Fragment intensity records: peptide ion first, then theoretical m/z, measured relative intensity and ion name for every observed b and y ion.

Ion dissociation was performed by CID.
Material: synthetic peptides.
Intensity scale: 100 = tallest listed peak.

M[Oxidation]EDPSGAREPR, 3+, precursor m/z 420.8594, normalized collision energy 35
(136.589 1) = y2++
(175.119 1) = y1
(201.111 1) = y3++
(272.172 55) = y2
(277.085 12) = b2
(279.161 2) = y4++
(314.680 6) = y5++
(343.191 18) = y6++
(386.707 2) = y7++
(392.112 19) = b3
(430.682 1) = b8++
(435.233 100) = y8++
(489.165 1) = b4
(492.746 56) = y9++
(495.203 46) = b9++
(557.268 24) = y10++
(557.315 24) = y4
(576.197 3) = b5
(628.353 1) = y5
(633.218 1) = b6
(685.374 1) = y6
(704.256 1) = b7
(772.406 1) = y7
(860.357 1) = b8
(869.459 1) = y8

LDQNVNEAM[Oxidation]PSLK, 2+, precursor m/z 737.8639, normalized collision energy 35
(229.118 1) = b2
(260.197 3) = y2
(347.229 2) = y3
(357.177 6) = b3
(396.202 1) = y7++
(444.282 92) = y4
(453.223 1) = y8++
(471.220 6) = b4
(502.758 1) = y9++
(570.288 31) = b5
(591.317 24) = y5
(623.808 22) = y11++
(662.354 33) = y6
(681.322 4) = y12++
(684.331 6) = b6
(791.397 16) = y7
(813.374 9) = b7
(884.411 8) = b8
(905.440 100) = y8
(1004.508 16) = y9
(1031.446 46) = b9
(1118.551 15) = y10
(1128.499 1) = b10
(1215.531 5) = b11
(1246.610 1) = y11
(1328.615 5) = b12
(1361.637 1) = y12

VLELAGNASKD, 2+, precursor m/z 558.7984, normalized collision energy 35
(213.160 31) = b2
(262.140 22) = y2
(296.140 6) = y6++
(342.202 41) = b3
(349.172 21) = y3
(388.201 5) = y8++
(420.209 16) = y4
(455.286 34) = b4
(492.280 96) = b10++
(509.264 7) = y10++
(526.324 100) = b5
(534.252 15) = y5
(583.345 18) = b6
(591.273 19) = y6
(662.310 18) = y7
(697.388 4) = b7
(768.425 8) = b8
(775.394 9) = y8
(855.457 12) = b9
(904.437 12) = y9
(983.552 7) = b10
(1017.521 1) = y10

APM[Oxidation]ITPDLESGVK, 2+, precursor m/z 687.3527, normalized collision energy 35
(246.181 1) = y2
(303.203 1) = y3
(316.133 4) = b3
(374.198 1) = y7++
(390.235 6) = y4
(422.724 1) = y8++
(429.217 11) = b4
(473.248 1) = y9++
(519.277 2) = y5
(529.790 1) = y10++
(530.264 23) = b5
(603.308 17) = y11++
(627.317 1) = b6
(632.361 7) = y6
(651.834 65) = y12++
(742.344 3) = b7
(747.388 2) = y7
(844.441 100) = y8
(855.428 1) = b8
(945.489 58) = y9
(984.471 3) = b9
(1058.573 26) = y10
(1071.503 1) = b10
(1128.524 1) = b11
(1205.608 11) = y11
(1227.593 2) = b12
(1302.661 1) = y12

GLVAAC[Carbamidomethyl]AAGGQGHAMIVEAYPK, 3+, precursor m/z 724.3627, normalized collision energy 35
(244.166 6) = y2
(270.181 9) = b3
(304.158 1) = y5++
(341.218 6) = b4
(407.229 4) = y3
(410.234 2) = y7++
(412.255 10) = b5
(478.266 3) = y4
(511.273 2) = y9++
(572.286 6) = b6
(575.775 4) = b13++
(579.802 7) = y10++
(607.309 6) = y5
(608.313 13) = y11++
(643.323 13) = b7
(672.342 21) = y12++
(676.814 9) = b15++
(700.853 16) = y13++
(706.377 61) = y6
(714.360 11) = b8
(733.356 5) = b16++
(764.882 18) = y15++
(771.382 9) = b9
(782.890 5) = b17++
(800.401 41) = y16++
(819.461 12) = y7
(828.403 9) = b10
(847.411 7) = b18++
(882.930 11) = b19++
(915.935 91) = y18++
(950.502 8) = y8
(951.453 100) = y19++
(956.462 7) = b11
(964.461 9) = b20++
(1012.988 10) = b21++
(1013.483 10) = b12
(1021.539 6) = y9
(1057.530 1) = y21++
(1150.542 1) = b13
(1158.598 2) = y10
(1215.619 3) = y11
(1221.579 1) = b14
(1343.678 1) = y12
(1352.620 1) = b15
(1400.699 1) = y13
(1457.721 1) = y14

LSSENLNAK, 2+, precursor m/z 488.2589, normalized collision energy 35
(147.113 1) = y1
(201.123 29) = b2
(218.150 4) = y2
(223.142 1) = y4++
(280.164 1) = y5++
(288.155 1) = b3
(332.193 10) = y3
(344.685 1) = y6++
(388.201 12) = y7++
(417.198 3) = b4
(431.717 5) = y8++
(445.277 9) = y4
(531.241 2) = b5
(559.320 19) = y5
(644.325 3) = b6
(688.362 10) = y6
(758.368 4) = b7
(775.394 100) = y7
(829.405 2) = b8
(862.427 24) = y8

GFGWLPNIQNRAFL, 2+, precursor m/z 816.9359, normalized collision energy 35
(262.119 1) = b3
(279.170 1) = y2
(350.207 1) = y3
(431.251 1) = y7++
(448.198 6) = b4
(488.272 2) = y8++
(506.309 2) = y4
(536.799 5) = y9++
(561.282 23) = b5
(593.341 6) = y10++
(620.352 6) = y5
(642.336 1) = b11++
(658.335 1) = b6
(677.854 11) = b12++
(686.380 5) = y11++
(714.891 5) = y12++
(748.410 11) = y6
(751.389 41) = b13++
(772.378 1) = b7
(788.425 1) = y13++
(861.494 3) = y7
(885.462 4) = b8
(975.537 2) = y8
(1013.520 3) = b9
(1072.590 100) = y9
(1127.563 1) = b10
(1185.674 17) = y10
(1283.664 1) = b11
(1354.702 2) = b12
(1371.753 1) = y11
(1428.775 1) = y12
(1501.770 1) = b13

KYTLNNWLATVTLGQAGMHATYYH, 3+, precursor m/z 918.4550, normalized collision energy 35
(292.129 2) = y4++
(292.166 2) = b2
(319.140 8) = y2
(393.213 1) = b3
(396.177 4) = y6++
(482.203 9) = y3
(490.208 3) = y8++
(506.297 3) = b4
(517.277 1) = b8++
(525.727 4) = y9++
(583.251 10) = y4
(589.756 4) = y10++
(603.319 4) = b10++
(618.267 12) = y11++
(620.340 2) = b5
(652.854 4) = b11++
(654.288 16) = y5
(674.809 8) = y12++
(703.377 6) = b12++
(725.333 13) = y13++
(734.383 4) = b6
(759.919 4) = b13++
(774.867 8) = y14++
(788.430 10) = b14++
(791.347 23) = y6
(825.391 13) = y15++
(852.459 5) = b15++
(860.909 19) = y16++
(887.978 25) = b16++
(920.462 1) = b7
(922.388 1) = y7
(979.409 49) = y8
(1010.491 8) = y18++
(1033.547 18) = b8
(1050.446 34) = y9
(1050.538 34) = b19++
(1067.512 10) = y19++
(1086.057 19) = b20++
(1104.584 20) = b9
(1124.534 12) = y20++
(1136.581 26) = b21++
(1178.505 9) = y10
(1181.076 9) = y21++
(1205.631 10) = b10
(1218.112 43) = b22++
(1231.600 27) = y22++
(1235.526 52) = y11
(1299.644 100) = b23++
(1304.700 24) = b11
(1313.131 35) = y23++
(1348.610 14) = y12
(1405.747 9) = b12
(1449.658 21) = y13
(1518.832 7) = b13
(1548.726 3) = y14
(1575.853 2) = b14
(1649.774 2) = y15
(1703.911 1) = b15
(1720.811 2) = y16
(1774.949 2) = b16
(1833.895 1) = y17
(1963.011 1) = b18

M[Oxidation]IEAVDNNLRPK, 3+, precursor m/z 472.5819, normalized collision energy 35
(147.113 1) = y1
(200.637 1) = y3++
(244.166 3) = y2
(257.179 1) = y4++
(261.127 11) = b2
(314.200 2) = y5++
(371.222 28) = y6++
(390.169 7) = b3
(400.267 5) = y3
(428.735 27) = y7++
(461.206 15) = b4
(478.270 7) = y8++
(513.788 32) = y9++
(560.275 4) = b5
(578.309 100) = y10++
(586.790 1) = b10++
(627.394 2) = y5
(634.852 21) = y11++
(635.316 21) = b11++
(675.302 4) = b6
(741.437 2) = y6
(789.345 1) = b7
(856.464 1) = y7
(903.388 1) = b8
(955.532 1) = y8
(1016.472 1) = b9
(1026.569 1) = y9
(1155.612 1) = y10
(1172.573 1) = b10

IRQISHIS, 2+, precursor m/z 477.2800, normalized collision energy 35
(219.134 6) = y2
(222.116 1) = y4++
(256.171 1) = b4++
(270.192 1) = b2
(299.687 1) = b5++
(356.193 2) = y3
(368.217 96) = b6++
(398.251 1) = b3
(420.738 1) = y7++
(424.759 100) = b7++
(443.225 5) = y4
(511.335 6) = b4
(556.309 1) = y5
(598.367 6) = b5
(684.367 1) = y6
(735.426 43) = b6
(840.469 1) = y7
(848.510 1) = b7

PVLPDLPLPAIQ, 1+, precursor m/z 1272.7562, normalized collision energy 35
(407.265 3) = b4
(428.250 14) = y4
(522.292 7) = b5
(541.334 1) = y5
(635.376 27) = b6
(638.387 40) = y6
(732.429 11) = b7
(751.471 23) = y7
(845.513 100) = b8
(866.498 1) = y8
(942.566 4) = b9
(963.551 92) = y9
(1013.603 30) = b10
(1076.635 50) = y10
(1126.687 72) = b11
(1175.703 1) = y11

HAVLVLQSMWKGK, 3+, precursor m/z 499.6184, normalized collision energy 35
(147.113 1) = y1
(204.134 4) = y2
(209.103 9) = b2
(211.132 1) = b4++
(259.658 1) = y4++
(260.666 1) = b5++
(308.172 5) = b3
(317.208 13) = b6++
(325.178 4) = y5++
(332.229 5) = y3
(368.694 10) = y6++
(381.237 5) = b7++
(421.256 19) = b4
(424.753 20) = b8++
(432.723 11) = y7++
(489.265 19) = y8++
(490.273 20) = b9++
(518.309 28) = y4
(520.324 100) = b5
(538.800 5) = y9++
(583.313 2) = b10++
(595.342 9) = y10++
(633.408 38) = b6
(644.876 38) = y11++
(647.360 2) = b11++
(649.349 23) = y5
(675.871 7) = b12++
(680.394 28) = y12++
(736.381 68) = y6
(761.467 7) = b7
(848.499 10) = b8
(864.440 16) = y7
(977.524 3) = y8
(979.539 2) = b9
(1076.592 1) = y9
(1165.619 2) = b10